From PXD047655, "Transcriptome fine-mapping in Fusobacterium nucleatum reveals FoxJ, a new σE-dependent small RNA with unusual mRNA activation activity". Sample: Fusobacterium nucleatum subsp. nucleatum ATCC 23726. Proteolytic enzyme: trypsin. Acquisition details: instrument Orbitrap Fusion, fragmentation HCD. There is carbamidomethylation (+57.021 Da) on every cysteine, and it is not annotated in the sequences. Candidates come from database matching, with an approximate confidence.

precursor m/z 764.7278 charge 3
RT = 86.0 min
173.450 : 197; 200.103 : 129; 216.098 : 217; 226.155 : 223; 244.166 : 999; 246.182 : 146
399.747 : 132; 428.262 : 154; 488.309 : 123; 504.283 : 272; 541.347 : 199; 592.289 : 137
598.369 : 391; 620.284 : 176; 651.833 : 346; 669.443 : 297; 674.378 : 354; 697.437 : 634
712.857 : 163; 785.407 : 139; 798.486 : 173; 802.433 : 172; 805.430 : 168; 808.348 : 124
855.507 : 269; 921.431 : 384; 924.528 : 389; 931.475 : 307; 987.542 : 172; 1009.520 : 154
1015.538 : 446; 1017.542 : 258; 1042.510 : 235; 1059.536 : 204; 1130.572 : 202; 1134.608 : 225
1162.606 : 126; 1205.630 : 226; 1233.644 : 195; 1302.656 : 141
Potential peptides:
#1 RGTIIGVTGCFAQEQGEELVK [99%]
Modified residues: only the fixed ones; Elemental formula: C98H162N28O33S; Error: +1.6 ppm; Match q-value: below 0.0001
Fragment ions:
- 200.103: internal AQ
- 246.182: y(2)
- 399.747: b(8)^2
- 428.262: b(4)
- 488.309: y(4)
- 541.347: b(5)
- 598.369: b(6)
- 669.443: a(7)
- 674.378: y(6)
- 697.437: b(7)
- 785.407: y(7)-17
- 798.486: b(8)
- 802.433: y(7)
- 855.507: b(9)
- 931.475: y(8)
- 987.542: a(10)
- 1015.538: b(10)
- 1042.510: y(9)-17
- 1059.536: y(9)
- 1130.572: y(10)
- 1134.608: a(11)
- 1162.606: b(11)
- 1233.644: b(12)